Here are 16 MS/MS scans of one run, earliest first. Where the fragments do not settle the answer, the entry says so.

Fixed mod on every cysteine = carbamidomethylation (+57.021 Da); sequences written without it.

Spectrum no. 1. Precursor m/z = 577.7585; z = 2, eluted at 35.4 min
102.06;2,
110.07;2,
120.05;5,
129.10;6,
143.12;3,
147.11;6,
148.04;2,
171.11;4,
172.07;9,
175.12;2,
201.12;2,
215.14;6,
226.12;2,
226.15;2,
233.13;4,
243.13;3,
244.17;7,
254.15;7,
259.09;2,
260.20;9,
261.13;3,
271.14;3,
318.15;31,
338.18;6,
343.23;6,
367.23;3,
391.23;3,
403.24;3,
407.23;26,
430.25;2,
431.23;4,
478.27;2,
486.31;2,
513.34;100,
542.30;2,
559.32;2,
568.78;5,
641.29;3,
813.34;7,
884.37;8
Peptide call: GNVAGDSTDYR
Confidence: 0.85
Assigned peaks: [(175.12, "y1"), (338.18, "y2"), (641.29, "y5"), (813.34, "y7"), (884.37, "y8"), (172.07, "b2"), (271.14, "b3")]

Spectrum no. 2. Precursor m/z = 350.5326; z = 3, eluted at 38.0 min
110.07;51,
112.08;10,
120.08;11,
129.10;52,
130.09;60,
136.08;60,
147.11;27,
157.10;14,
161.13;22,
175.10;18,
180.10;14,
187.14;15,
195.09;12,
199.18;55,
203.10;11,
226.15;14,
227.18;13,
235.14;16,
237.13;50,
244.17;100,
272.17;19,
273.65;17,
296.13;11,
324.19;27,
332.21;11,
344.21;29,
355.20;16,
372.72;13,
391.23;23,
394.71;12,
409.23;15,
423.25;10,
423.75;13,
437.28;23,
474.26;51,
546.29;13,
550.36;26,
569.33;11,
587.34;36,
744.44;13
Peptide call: not identified

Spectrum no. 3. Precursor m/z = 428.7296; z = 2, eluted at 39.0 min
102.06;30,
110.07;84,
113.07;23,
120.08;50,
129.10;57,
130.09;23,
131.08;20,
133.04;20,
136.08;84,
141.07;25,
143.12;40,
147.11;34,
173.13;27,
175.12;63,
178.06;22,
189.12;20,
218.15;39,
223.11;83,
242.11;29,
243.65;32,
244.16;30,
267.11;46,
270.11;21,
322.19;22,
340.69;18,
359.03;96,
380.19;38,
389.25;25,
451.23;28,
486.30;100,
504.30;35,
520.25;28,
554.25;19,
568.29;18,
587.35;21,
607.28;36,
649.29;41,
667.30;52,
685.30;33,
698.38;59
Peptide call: GTE(-h2o)TPTLR
Confidence: 0.70
Alternatives: GT(-h2o)ETPTLR (0.10); GTET(-h2o)PTLR (0.05)
The fragments leave the site open.
Assigned peaks (first sequence): [(175.12, "y1"), (389.25, "y3"), (486.30, "y4"), (243.65, "y4++"), (587.35, "y5"), (698.38, "y6"), (270.11, "b3"), (340.69, "y6-H2O++"), (141.07, "b2-H2O"), (131.08, "a2"), (242.11, "a3")]

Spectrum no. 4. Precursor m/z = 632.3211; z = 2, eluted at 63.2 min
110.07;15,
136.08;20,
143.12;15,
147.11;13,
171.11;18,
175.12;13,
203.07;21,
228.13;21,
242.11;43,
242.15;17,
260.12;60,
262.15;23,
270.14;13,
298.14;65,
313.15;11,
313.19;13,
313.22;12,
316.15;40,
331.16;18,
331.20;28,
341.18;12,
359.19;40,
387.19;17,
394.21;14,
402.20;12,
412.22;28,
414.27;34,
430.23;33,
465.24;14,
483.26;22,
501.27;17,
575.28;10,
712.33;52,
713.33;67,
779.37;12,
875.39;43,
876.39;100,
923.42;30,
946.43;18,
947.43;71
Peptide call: LGGLGSGFANNEK
Confidence: 0.90
Assigned peaks: [(147.11, "y1"), (575.28, "y5"), (779.37, "y7"), (923.42, "y9"), (171.11, "b2"), (228.13, "b3"), (143.12, "a2")]

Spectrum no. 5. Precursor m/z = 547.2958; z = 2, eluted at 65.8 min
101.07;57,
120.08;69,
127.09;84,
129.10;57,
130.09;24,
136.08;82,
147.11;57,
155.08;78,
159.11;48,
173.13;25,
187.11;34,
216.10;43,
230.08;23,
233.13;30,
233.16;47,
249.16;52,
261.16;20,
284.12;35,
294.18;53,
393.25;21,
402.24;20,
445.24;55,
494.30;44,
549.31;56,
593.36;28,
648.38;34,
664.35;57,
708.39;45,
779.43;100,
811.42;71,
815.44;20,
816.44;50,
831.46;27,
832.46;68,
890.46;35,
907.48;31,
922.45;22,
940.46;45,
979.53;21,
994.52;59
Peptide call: VSQADVTVFK
Confidence: 0.99
Assigned peaks: [(147.11, "y1"), (294.18, "y2"), (393.25, "y3"), (494.30, "y4"), (593.36, "y5"), (708.39, "y6"), (779.43, "y7"), (907.48, "y8"), (994.52, "y9"), (187.11, "b2"), (129.10, "y1-H2O"), (130.09, "y1-NH3"), (890.46, "y8-NH3"), (445.24, "y8-H2O++"), (159.11, "a2"), (101.07, "Imm-Q"), (120.08, "Imm-F")]

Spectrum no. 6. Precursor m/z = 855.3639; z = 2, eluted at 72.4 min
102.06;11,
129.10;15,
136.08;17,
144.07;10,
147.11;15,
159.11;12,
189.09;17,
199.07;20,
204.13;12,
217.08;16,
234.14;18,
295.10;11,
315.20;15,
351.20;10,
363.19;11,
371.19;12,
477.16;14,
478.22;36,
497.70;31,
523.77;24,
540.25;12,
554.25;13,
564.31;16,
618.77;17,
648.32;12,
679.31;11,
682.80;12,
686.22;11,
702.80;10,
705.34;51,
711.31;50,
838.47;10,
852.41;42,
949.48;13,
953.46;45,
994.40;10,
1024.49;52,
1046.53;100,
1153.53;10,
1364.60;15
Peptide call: DTEN(-nh3)GGEATFGGIDESK
Confidence: 0.70
Assigned peaks: [(147.11, "y1"), (234.14, "y2"), (363.19, "y3"), (478.22, "y4"), (648.32, "y6"), (705.34, "y7"), (852.41, "y8"), (953.46, "y9"), (1024.49, "y10"), (1153.53, "y11"), (1364.60, "y14"), (682.80, "y14++"), (217.08, "b2"), (686.22, "b7"), (129.10, "y1-H2O"), (199.07, "b2-H2O"), (189.09, "a2"), (102.06, "Imm-E")]

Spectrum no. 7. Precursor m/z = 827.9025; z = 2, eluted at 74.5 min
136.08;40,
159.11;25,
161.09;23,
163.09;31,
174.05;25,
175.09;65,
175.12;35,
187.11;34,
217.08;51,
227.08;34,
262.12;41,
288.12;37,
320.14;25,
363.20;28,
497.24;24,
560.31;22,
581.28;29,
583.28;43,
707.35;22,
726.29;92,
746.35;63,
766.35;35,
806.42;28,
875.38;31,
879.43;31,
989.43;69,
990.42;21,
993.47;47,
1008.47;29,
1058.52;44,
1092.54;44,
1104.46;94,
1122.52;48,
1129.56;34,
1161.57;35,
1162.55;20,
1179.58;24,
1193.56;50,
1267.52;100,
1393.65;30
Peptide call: ATDGGAHGVINVSVSEAA
Confidence: 0.90
Assigned peaks: [(161.09, "y2"), (288.12, "b3"), (766.35, "b9"), (879.43, "b10"), (993.47, "b11"), (497.24, "b11++"), (1092.54, "b12"), (1179.58, "b13"), (1161.57, "b13-H2O"), (1162.55, "b13-NH3"), (581.28, "b13-H2O++")]

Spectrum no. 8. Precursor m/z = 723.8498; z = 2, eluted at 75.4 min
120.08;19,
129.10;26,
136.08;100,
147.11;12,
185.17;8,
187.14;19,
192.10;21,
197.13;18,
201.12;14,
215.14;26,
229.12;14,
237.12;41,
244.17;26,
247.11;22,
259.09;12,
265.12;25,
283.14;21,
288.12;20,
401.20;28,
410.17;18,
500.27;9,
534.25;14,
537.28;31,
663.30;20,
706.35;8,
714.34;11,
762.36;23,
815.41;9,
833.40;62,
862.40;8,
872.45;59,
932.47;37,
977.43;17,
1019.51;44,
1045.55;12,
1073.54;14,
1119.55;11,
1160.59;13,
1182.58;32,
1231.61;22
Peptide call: YTYFGEQSNLPK
Confidence: 0.99
Assigned peaks: [(147.11, "y1"), (244.17, "y2"), (872.45, "y8"), (1019.51, "y9"), (1182.58, "y10"), (265.12, "b2"), (129.10, "y1-H2O"), (247.11, "b2-H2O"), (410.17, "b3-H2O"), (237.12, "a2"), (120.08, "Imm-F"), (136.08, "Imm-Y")]

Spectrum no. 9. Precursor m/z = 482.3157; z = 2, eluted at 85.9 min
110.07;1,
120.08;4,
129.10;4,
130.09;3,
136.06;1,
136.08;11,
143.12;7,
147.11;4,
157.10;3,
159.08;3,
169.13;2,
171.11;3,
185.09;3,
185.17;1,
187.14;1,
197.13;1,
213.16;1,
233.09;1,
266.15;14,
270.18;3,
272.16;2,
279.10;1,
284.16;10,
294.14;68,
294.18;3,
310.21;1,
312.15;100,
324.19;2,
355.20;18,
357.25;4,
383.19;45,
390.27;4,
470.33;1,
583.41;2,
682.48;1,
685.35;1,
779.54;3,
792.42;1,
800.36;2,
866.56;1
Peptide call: PSPVLLPLK
Confidence: 0.90
Assigned peaks: [(147.11, "y1"), (357.25, "y3"), (470.33, "y4"), (583.41, "y5"), (682.48, "y6"), (779.54, "y7"), (390.27, "y7++"), (866.56, "y8"), (185.09, "b2"), (129.10, "y1-H2O"), (130.09, "y1-NH3"), (157.10, "a2")]

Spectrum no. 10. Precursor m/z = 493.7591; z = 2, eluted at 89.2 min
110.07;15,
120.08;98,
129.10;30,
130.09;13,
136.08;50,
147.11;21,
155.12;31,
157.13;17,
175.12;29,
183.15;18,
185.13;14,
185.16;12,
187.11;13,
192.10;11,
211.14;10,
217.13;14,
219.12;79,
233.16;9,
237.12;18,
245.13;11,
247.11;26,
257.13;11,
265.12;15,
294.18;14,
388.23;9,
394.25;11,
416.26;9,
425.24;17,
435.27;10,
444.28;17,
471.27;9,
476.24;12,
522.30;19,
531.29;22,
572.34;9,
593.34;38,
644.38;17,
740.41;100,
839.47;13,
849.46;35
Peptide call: M(ox)VFASFIR
Confidence: 0.99
Assigned peaks: [(175.12, "y1"), (435.27, "y3"), (522.30, "y4"), (593.34, "y5"), (740.41, "y6"), (839.47, "y7"), (247.11, "b2"), (219.12, "a2"), (120.08, "Imm-F")]

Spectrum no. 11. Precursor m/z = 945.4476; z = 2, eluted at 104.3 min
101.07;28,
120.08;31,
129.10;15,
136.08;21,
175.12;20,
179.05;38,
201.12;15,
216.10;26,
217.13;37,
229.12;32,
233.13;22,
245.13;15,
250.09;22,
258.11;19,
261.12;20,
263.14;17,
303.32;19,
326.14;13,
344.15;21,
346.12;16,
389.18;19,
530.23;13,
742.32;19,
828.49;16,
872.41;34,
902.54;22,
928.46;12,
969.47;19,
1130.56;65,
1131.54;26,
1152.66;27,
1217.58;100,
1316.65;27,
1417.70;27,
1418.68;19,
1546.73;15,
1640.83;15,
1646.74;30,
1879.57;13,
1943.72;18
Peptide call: SQQETVSPDEILQEMR
Confidence: 0.90
Assigned peaks: [(175.12, "y1"), (1130.56, "y9"), (1217.58, "y10"), (1316.65, "y11"), (1417.70, "y12"), (1546.73, "y13"), (216.10, "b2"), (344.15, "b3"), (326.14, "b3-H2O"), (742.32, "b7-H2O"), (101.07, "Imm-Q")]

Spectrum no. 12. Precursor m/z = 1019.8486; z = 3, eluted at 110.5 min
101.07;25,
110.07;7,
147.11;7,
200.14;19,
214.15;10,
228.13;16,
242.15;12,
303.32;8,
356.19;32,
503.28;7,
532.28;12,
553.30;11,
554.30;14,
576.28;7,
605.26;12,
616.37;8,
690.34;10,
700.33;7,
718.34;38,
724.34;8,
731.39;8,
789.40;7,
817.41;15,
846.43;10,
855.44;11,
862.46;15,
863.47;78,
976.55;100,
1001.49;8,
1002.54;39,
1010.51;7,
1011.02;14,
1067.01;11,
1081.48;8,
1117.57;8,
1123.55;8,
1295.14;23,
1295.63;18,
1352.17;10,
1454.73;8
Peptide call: NLQLGGTQIMYNNGVSHLTAVDDLAGVEK
Confidence: 0.90
Assigned peaks: [(147.11, "y1"), (503.28, "y5"), (616.37, "y6"), (731.39, "y7"), (846.43, "y8"), (1117.57, "y11"), (1454.73, "y14"), (1001.49, "y19++"), (1067.01, "y20++"), (1123.55, "y21++"), (1295.14, "y25++"), (228.13, "b2"), (356.19, "b3"), (200.14, "a2"), (242.15, "internal LAG"), (101.07, "Imm-Q"), (110.07, "Imm-H")]

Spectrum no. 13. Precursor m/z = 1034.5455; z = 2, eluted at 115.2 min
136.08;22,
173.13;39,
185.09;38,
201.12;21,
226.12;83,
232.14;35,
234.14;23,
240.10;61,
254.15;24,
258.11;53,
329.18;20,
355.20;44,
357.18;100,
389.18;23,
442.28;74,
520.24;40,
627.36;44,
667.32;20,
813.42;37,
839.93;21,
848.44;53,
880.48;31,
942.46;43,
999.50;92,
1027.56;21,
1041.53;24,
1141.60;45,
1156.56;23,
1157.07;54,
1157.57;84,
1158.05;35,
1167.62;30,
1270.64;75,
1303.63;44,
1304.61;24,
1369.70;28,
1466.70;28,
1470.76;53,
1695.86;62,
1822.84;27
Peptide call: GLTTPQTVENFYQLTISR
Confidence: 0.90
Assigned peaks: [(880.48, "y7"), (1027.56, "y8"), (1141.60, "y9"), (1270.64, "y10"), (1369.70, "y11"), (1470.76, "y12"), (1695.86, "y14"), (848.44, "y14++"), (1041.53, "b10"), (839.93, "y14-NH3++"), (254.15, "b3-H2O"), (355.20, "b4-H2O"), (329.18, "internal QTV"), (136.08, "Imm-Y")]

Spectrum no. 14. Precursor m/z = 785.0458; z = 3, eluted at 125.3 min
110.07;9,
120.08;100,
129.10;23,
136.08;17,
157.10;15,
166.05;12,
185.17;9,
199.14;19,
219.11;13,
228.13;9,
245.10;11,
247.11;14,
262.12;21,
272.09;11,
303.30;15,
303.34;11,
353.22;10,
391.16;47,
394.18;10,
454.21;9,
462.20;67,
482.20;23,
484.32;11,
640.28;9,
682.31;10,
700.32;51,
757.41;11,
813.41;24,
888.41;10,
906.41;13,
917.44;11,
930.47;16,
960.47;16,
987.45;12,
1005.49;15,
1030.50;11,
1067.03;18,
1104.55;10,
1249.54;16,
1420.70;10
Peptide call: GVLGYTEDAVVSSDFLGDTHASI
Confidence: 0.90
Assigned peaks: [(700.32, "y7"), (813.41, "y8"), (960.47, "y9"), (1249.54, "y12"), (157.10, "b2"), (906.41, "b9"), (1005.49, "b10"), (1104.55, "b11"), (682.31, "y7-H2O"), (888.41, "b9-H2O"), (987.45, "b10-H2O"), (129.10, "a2"), (199.14, "internal VV"), (110.07, "Imm-H"), (120.08, "Imm-F"), (136.08, "Imm-Y")]

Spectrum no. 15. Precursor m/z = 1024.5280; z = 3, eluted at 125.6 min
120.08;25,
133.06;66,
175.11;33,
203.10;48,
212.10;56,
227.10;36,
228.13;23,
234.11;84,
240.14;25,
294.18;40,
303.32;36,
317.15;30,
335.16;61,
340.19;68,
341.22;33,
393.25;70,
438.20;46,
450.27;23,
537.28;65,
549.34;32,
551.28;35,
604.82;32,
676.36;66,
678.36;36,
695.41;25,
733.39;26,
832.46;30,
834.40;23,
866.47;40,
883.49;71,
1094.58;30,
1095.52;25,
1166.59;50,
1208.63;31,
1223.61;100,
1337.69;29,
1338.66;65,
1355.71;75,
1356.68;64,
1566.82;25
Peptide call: QTVHVTSIVENFPNPELPDAPPVVGVTTN
Confidence: 0.90
Assigned peaks: [(133.06, "y1"), (234.11, "y2"), (335.16, "y3"), (883.49, "y9"), (1166.59, "y12"), (866.47, "b8"), (1094.58, "b10"), (1208.63, "b11"), (604.82, "b11++"), (1355.71, "b12"), (678.36, "b12++"), (1566.82, "b14"), (317.15, "y3-H2O"), (212.10, "b2-H2O"), (1337.69, "b12-H2O"), (1338.66, "b12-NH3"), (175.11, "internal TT-CO"), (203.10, "internal TT"), (227.10, "internal PE"), (294.18, "internal PPV"), (340.19, "internal PEL"), (393.25, "internal PPVV"), (438.20, "internal PNPE"), (450.27, "internal PPVVG"), (549.34, "internal PPVVGV"), (551.28, "internal PNPEL"), (120.08, "Imm-F")]

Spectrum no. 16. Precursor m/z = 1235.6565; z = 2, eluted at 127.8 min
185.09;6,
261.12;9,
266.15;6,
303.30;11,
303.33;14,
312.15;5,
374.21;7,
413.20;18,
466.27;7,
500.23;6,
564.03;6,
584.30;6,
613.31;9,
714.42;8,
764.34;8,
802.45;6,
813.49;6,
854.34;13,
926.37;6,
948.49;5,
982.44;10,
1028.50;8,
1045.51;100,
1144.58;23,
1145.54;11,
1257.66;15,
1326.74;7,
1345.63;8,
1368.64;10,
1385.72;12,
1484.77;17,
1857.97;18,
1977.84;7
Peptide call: LSPSVEPYIVQLVPAICTNAGNK
Confidence: 0.90
Assigned peaks: [(764.34, "y7"), (1045.51, "y10"), (1144.58, "y11"), (1257.66, "y12"), (1385.72, "y13"), (1484.77, "y14"), (1857.97, "y17"), (613.31, "b6"), (1326.74, "b12"), (1028.50, "y10-NH3"), (466.27, "b5-H2O"), (185.09, "internal SP"), (261.12, "internal PY"), (374.21, "internal PYI"), (413.20, "internal PSVE"), (714.42, "internal PYIVQL")]

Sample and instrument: For digestion, trypsin was used. Dissociation method: HCD.